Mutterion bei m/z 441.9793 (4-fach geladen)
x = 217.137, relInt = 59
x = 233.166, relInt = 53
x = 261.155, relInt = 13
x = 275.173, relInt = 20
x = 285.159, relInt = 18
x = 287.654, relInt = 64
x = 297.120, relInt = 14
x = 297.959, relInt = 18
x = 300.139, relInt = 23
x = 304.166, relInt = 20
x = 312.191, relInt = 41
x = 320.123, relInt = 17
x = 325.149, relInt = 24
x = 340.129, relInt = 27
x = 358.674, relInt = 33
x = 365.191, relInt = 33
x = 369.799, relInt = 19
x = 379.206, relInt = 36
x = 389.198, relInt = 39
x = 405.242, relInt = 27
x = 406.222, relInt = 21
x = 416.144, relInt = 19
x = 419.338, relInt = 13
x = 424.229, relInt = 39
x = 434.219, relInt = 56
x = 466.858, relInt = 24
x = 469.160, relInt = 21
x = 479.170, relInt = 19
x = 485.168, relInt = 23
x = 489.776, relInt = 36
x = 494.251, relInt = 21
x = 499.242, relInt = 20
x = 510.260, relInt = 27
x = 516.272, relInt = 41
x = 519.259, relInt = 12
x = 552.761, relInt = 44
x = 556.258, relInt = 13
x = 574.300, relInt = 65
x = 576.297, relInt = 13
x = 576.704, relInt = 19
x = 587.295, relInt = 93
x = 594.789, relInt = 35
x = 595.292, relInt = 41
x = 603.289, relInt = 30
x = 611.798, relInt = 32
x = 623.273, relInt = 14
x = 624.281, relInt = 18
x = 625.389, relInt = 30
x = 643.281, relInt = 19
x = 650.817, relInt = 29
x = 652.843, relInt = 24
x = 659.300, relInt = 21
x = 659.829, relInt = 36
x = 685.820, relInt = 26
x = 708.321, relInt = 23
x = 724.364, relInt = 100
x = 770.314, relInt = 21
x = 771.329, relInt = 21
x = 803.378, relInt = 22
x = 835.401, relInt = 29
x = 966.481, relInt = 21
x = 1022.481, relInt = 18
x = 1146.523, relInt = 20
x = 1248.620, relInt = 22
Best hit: LFVSPPSANQHAHFGR
Match probability: 0.99
Mods: none; Elemental formula: C80H117N25O21; Calculated monoisotopic mass: 1763.8856 Da; Matched intensity: 26%; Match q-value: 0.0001; Residues the ladder does not order: L1-F2, V3-S4, P5-S7, N9-Q10, F14-R16
Fragment assignments: a2 (233.166), b2 (261.155), y3 (379.206), y4-NH3 (499.242), y4 (516.272), y9++ (519.259), y5 (587.295), y12-H2O++ (650.817), y12++ (659.829), y6 (724.364), y7-NH3 (835.401), y8 (966.481)

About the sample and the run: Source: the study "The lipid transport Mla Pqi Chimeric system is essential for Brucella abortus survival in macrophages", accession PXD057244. Derived from Brucella abortus. Sample conditions: material: cell lysate; extract: Strep-tag affinity pull-down of MpcA (MagStrep XT beads). Digested with trypsin. MS/MS acquired on timsTOF Pro.